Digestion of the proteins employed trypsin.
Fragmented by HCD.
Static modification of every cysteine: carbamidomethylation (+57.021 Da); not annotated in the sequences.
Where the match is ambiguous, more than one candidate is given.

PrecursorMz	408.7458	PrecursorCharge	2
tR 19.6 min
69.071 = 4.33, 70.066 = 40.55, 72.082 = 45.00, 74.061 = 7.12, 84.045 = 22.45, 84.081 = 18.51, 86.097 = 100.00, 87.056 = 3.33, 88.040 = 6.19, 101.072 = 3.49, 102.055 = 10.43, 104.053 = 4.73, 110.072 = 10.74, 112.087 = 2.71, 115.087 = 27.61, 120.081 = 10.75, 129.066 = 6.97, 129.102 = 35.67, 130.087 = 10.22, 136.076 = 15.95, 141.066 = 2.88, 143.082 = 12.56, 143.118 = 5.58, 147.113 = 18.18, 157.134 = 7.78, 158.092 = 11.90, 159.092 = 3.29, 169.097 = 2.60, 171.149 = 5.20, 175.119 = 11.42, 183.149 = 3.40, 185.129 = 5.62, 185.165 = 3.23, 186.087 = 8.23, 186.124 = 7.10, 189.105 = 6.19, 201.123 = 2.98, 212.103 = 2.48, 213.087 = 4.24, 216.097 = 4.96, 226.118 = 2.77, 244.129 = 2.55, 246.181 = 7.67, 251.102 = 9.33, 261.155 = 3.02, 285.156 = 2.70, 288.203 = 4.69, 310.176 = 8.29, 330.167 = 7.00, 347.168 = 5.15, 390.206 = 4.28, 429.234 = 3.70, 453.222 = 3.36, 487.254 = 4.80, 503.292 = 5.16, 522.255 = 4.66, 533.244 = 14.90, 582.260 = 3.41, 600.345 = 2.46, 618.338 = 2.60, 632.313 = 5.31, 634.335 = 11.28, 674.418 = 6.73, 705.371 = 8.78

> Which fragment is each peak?
y1 (147.11) | y2 (246.18) | b2 (143.08) | b3 (244.13) | y1-H2O (129.10) | y1-NH3 (130.09) | b3-H2O (226.12) | a2 (115.09) | TDL internal (330.17) | TDLV internal (429.23) | immonium V (72.08) | immonium T (74.06) | immonium K-NH3 (84.08) | immonium L/I (86.10) | immonium D (88.04)

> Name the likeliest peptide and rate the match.
AATDLVVK
Posterior probability: 0.95
Other candidates: none close

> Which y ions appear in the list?
y1 and y2.

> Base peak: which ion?
What appears at m/z 86.097 is immonium L/I, namely the immonium ion of leucine or isoleucine.

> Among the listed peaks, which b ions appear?
b2 and b3.